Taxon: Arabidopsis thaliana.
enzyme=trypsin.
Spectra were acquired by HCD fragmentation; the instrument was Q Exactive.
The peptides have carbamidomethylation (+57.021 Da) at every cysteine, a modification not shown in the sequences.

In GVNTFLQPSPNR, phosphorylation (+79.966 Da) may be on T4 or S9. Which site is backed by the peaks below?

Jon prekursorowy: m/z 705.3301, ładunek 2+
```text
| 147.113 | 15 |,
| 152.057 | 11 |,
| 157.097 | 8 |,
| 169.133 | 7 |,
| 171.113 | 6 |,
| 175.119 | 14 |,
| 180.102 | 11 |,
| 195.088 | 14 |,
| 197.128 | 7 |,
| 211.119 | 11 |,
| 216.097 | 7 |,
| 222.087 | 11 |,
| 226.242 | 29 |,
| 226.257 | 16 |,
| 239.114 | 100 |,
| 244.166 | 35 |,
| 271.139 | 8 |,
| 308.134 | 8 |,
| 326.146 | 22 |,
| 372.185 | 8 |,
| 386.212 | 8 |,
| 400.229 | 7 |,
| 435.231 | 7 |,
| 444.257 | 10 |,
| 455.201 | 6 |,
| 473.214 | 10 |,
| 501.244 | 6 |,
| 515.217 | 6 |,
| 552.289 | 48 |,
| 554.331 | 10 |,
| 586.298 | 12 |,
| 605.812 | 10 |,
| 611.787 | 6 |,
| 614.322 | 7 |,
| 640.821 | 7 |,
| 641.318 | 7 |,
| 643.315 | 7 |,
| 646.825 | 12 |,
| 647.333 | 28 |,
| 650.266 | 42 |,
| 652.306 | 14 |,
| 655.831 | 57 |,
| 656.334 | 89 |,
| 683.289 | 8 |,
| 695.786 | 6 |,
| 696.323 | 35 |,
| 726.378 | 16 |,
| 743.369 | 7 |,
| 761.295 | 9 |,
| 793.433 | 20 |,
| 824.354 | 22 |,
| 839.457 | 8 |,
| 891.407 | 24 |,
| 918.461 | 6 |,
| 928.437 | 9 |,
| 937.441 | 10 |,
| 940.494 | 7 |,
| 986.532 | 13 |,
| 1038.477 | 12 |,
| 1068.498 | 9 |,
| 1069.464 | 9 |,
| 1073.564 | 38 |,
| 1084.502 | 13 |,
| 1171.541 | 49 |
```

The modified residue is S9: GVNTFLQPS(ph)PNR. On the basis of y5 at 650.266, y7 at 891.407 and y8 at 1038.477, the site that fits is S9, not T4.

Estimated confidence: 99%
Fragment ions:
* 656.334 = p-H3PO4++
* 552.289 = y5-H3PO4
* 650.266 = y5
* 696.323 = p-H2O++
* 891.407 = y7
* 793.433 = y7-H3PO4
* 175.119 = y1
* 1038.477 = y8
* 761.295 = y6-NH3
* 157.097 = b2
* 271.139 = b3
* 386.212 = y3
* 372.185 = b4
* 743.369 = b7-NH3
* 940.494 = y8-H3PO4
* 614.322 = b6-H2O
* 501.244 = b5-H2O